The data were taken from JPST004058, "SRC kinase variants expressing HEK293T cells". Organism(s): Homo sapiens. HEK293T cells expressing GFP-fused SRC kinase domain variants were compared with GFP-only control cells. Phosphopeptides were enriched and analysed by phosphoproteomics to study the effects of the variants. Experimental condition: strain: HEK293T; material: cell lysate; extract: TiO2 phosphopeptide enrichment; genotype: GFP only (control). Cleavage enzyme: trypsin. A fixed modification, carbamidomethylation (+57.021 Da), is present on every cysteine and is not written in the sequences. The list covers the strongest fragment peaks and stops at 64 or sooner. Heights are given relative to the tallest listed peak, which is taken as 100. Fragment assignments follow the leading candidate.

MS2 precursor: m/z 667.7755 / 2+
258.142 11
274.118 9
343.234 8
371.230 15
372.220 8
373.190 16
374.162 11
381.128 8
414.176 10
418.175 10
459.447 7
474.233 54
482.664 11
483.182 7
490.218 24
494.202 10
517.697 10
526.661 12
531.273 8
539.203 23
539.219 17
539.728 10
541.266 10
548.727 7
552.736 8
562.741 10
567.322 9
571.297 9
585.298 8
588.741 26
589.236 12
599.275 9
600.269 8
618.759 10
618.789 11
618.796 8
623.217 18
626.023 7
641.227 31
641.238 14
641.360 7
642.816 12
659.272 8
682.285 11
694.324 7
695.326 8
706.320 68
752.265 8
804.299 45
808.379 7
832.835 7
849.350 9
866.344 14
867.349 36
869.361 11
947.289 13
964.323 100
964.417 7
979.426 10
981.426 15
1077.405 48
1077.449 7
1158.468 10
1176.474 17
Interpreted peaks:
y_4 474.233
y_5 641.227
y_6 804.299
y_7 964.323
y_7^2+ 482.664
y_8 1077.405
y_8^2+ 539.203
y_9 1176.474
y_9^2+ 588.741
b_3 258.142
b_4 371.230
b_6 694.324
y_5-18 623.217
y_6-98 706.320
y_7-98 866.344
y_7-17 947.289
y_8-98 979.426
y_8-98^2+ 490.218
y_9-18 1158.468
a_4 343.234
precursor-98^2+ 618.789
precursor-17^2+ 659.272
int VLC 373.190
Sequence: SAVLCYS[Phospho]PSDR
Confidence in the match: near certain
Also possible: nothing close
Calculated mass: 1333.5374 Da
Precursor error: -0.7 ppm
Intensity explained: 59%
Backbone bonds with an ion: 6 of 10
From protein: Ankyrin repeat and LEM domain-containing protein 2 (ANKLE2, Q86XL3)
Residues: 860-870
Measured neutral mass: 1333.536 Da
Stretches of unproven order: S1-A2, P8-R11